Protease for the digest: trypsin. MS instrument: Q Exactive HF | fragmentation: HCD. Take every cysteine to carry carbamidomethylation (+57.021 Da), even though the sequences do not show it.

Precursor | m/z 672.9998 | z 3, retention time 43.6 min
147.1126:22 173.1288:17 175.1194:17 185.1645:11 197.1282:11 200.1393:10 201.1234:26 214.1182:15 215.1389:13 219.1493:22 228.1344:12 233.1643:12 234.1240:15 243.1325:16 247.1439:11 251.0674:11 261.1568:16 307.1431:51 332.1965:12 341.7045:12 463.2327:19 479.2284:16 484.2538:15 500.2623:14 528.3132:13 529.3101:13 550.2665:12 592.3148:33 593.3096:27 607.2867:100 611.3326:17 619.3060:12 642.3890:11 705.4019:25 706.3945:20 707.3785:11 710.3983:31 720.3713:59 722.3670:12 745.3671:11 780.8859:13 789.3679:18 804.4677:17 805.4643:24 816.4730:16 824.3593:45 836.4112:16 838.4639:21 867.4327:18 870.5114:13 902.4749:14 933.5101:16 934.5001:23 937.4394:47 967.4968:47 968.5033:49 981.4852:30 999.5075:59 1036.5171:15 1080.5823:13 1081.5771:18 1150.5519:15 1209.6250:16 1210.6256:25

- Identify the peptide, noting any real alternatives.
  GNFKDFDIVNFLGSGVCK
Confidence: high, 99%

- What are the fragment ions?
  y1 at 147.1126, y2 at 307.1431, y4 at 463.2327, y5 at 550.2665, y6 at 607.2867, y7 at 720.3713, b7 at 824.3593, y8 at 867.4327, b8 at 937.4394, y9 at 981.4852, b9 at 1036.5171, b10 at 1150.5519
Further peaks fit a co-eluting peptide: FVIHNVQELEVLLM(ox)ANK [z=3] - b2 at 247.1439, y2 at 261.1568, y4 at 479.2284, y5 at 592.3148, b5 at 611.3326, b6 at 710.3983, y7 at 804.4677, y8 at 933.5101, b8 at 967.4968, b9 at 1080.5823, b10 at 1209.6250